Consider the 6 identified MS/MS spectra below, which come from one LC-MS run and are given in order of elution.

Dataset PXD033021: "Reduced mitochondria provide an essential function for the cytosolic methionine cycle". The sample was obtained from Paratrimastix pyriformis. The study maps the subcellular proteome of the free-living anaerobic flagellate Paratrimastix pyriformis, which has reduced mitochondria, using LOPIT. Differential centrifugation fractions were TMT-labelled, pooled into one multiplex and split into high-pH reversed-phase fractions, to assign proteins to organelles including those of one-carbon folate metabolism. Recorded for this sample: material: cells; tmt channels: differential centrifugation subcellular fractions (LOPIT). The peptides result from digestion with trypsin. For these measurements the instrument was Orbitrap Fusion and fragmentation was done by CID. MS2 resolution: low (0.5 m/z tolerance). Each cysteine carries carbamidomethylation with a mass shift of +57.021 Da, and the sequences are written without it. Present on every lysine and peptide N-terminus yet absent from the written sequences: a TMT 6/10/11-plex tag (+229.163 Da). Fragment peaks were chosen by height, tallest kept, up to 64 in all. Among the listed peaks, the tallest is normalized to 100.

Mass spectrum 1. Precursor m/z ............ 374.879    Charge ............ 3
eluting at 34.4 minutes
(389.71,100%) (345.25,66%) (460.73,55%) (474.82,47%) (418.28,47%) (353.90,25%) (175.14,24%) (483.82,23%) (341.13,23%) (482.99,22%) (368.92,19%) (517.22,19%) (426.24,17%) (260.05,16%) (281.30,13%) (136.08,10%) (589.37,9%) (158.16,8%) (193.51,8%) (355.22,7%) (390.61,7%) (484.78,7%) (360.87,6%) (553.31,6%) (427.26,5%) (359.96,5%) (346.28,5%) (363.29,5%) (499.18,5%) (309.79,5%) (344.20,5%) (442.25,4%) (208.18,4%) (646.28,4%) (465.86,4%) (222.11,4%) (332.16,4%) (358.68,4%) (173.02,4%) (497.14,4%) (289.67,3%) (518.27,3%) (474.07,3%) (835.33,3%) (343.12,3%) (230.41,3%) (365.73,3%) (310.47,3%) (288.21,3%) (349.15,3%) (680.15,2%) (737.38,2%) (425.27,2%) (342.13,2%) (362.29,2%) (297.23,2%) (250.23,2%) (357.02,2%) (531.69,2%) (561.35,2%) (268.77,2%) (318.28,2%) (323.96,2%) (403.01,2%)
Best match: RGYGDGLR - 99%
PTMs: only the fixed ones
Theoretical neutral mass: 1121.6144 Da
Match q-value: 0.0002
Fragment assignments:
175.14	y1
288.21	y2
345.25	y3
517.22	y5
341.13	y6^2
737.38	y7
389.71	b5^2
835.33	b6
418.28	b6^2
474.82	b7^2
158.16	y1-NH3
425.27	b2-H2O
426.24	b2-NH3
589.37	b3-NH3
136.08	imm Y
427.26	b2-NH3+i
518.27	y5+i

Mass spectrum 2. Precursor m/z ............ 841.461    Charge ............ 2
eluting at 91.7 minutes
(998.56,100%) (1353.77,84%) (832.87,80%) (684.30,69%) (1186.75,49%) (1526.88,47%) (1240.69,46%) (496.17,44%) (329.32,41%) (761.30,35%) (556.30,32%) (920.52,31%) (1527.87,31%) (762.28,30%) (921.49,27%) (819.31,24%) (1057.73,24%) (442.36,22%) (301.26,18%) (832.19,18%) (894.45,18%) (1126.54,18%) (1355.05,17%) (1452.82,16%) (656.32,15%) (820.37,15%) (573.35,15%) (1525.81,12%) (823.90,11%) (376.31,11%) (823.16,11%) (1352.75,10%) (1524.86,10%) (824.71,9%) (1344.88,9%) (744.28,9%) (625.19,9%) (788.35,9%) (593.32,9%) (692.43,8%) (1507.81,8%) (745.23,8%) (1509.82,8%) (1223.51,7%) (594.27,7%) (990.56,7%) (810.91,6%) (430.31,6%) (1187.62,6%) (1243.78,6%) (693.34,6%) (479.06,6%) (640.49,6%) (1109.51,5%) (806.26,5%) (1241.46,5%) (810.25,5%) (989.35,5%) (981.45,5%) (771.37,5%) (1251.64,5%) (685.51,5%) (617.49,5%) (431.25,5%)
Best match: VLNQPLYEGTYR - 99%
PTMs: only the fixed ones
Theoretical neutral mass: 1680.9038 Da
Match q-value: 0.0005
Fragment assignments:
496.17	y4
625.19	y5
788.35	y6
998.56	y8
1126.54	y9
1240.69	y10
1353.77	y11
329.32	b1
442.36	b2
556.30	b3
684.30	b4
1057.73	b7
1186.75	b8
1243.78	b9
1344.88	b10
1507.81	b11
771.37	y6-NH3
981.45	y8-NH3
1109.51	y9-NH3
301.26	a1
832.87	precursor-H2O^2
1187.62	b8+i

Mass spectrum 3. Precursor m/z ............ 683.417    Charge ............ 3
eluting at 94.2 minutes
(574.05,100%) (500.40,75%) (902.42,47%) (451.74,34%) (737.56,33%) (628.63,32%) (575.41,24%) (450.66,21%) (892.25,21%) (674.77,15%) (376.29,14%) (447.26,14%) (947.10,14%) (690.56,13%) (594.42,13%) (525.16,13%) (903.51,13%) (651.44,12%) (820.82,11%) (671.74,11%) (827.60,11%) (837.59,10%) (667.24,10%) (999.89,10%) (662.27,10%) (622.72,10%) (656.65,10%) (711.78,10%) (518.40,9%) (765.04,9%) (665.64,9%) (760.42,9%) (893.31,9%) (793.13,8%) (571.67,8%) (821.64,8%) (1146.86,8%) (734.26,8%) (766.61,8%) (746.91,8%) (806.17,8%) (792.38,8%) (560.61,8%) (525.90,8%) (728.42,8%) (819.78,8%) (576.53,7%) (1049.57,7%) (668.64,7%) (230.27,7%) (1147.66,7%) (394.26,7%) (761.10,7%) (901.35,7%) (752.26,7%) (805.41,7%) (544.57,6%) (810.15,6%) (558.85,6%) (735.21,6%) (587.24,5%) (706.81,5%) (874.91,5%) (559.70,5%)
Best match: KTVLVFPDDGAAK - 99%
PTMs: only the fixed ones
Theoretical neutral mass: 2047.2286 Da
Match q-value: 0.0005
Fragment assignments:
376.29	y1
447.26	y2
518.40	y3
575.41	y4
690.56	y5
805.41	y6
902.42	y7
451.74	y7^2
1049.57	y8
525.16	y8^2
999.89	b5
1146.86	b6
574.05	b6^2
737.56	b9^2
728.42	b9-H2O^2
500.40	y3-H2O or b5^2
576.53	y4+i
903.51	y7+i

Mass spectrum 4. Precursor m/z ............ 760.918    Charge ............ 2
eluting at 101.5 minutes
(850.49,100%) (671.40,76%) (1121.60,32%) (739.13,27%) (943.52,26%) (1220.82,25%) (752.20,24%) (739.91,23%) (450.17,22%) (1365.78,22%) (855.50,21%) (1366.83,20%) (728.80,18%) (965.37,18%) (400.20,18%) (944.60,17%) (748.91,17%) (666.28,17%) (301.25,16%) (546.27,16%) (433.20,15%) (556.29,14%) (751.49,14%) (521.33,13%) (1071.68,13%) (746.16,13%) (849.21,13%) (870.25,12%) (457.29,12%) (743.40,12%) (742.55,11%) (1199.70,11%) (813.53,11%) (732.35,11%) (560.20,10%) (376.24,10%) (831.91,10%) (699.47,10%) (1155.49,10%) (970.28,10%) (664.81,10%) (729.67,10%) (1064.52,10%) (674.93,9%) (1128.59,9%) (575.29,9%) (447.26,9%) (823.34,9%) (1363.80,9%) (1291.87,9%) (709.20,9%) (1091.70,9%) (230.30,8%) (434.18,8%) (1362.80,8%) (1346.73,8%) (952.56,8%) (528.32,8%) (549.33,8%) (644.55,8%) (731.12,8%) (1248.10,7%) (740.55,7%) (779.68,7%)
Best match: AVGVDALSEGAFR - 99%
PTMs: only the fixed ones
Theoretical neutral mass: 1519.8197 Da
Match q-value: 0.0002
Fragment assignments:
450.17	y4
666.28	y6
850.49	y8
965.37	y9
1064.52	y10
1121.60	y11
1220.82	y12
301.25	b1
400.20	b2
457.29	b3
556.29	b4
671.40	b5
742.55	b6
855.50	b7
1071.68	b9
1128.59	b10
1199.70	b11
1346.73	b12
376.24	y3-NH3
433.20	y4-NH3
528.32	a4
752.20	precursor-H2O^2

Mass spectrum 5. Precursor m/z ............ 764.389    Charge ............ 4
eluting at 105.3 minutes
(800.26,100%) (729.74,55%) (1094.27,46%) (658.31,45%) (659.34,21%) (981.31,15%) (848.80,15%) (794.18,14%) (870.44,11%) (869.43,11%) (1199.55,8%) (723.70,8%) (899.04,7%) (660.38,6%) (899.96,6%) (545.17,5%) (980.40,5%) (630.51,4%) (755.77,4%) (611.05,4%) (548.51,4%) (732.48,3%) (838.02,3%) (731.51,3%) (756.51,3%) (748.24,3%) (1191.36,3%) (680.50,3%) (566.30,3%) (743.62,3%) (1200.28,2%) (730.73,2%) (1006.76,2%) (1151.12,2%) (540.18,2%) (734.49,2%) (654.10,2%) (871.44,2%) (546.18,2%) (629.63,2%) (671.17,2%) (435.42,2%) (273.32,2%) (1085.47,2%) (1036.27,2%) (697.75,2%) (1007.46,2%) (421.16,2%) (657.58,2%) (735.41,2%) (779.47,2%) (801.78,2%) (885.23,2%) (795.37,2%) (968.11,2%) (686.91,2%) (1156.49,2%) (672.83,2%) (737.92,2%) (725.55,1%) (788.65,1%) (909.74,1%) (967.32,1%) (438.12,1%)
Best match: APM(+15.99)IPNPEYTPDDKLYLQDGM(+15.99)R - 90%
PTMs: oxidation on M3 and oxidation on M21
Theoretical neutral mass: 3053.5244 Da
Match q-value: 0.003
Fragment assignments:
800.26	y11^2
848.80	y12^2
899.04	y13^2
980.40	y14^2
654.10	y14^3
729.74	y16^3
1199.55	y18^2
545.17	b3
658.31	b4
869.43	b6
794.18	y18-NH3^3 or y18-H2O^3
546.18	b3+i
659.34	b4+i

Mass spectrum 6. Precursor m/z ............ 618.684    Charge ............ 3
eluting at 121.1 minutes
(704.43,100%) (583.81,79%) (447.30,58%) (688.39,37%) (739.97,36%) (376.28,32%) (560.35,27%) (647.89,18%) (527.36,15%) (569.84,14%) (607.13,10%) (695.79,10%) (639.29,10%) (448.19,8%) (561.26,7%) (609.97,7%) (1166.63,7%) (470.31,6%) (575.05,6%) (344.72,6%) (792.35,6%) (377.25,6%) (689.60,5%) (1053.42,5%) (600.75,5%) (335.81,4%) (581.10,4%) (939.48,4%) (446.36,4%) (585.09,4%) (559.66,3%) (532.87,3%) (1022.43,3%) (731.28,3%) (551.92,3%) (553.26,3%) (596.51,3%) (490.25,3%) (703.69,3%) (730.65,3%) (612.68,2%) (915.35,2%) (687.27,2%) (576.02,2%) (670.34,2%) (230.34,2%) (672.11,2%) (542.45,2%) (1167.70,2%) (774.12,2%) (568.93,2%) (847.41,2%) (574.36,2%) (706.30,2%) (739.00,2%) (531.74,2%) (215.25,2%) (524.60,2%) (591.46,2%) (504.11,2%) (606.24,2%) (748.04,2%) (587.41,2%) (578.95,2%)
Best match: AFTGWM(+15.99)NIQLAK - 99%
PTMs: oxidation on M6
Theoretical neutral mass: 1853.0275 Da
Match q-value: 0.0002
Fragment assignments:
376.28	y1
447.30	y2
560.35	y3
688.39	y4
344.72	y4^2
792.35	b5
939.48	b6
470.31	b6^2
1053.42	b7
527.36	b7^2
1166.63	b8
583.81	b8^2
647.89	b9^2
739.97	b11^2
639.29	b9-H2O^2 or b9-NH3^2
377.25	y1+i
561.26	y3+i
1167.70	b8+i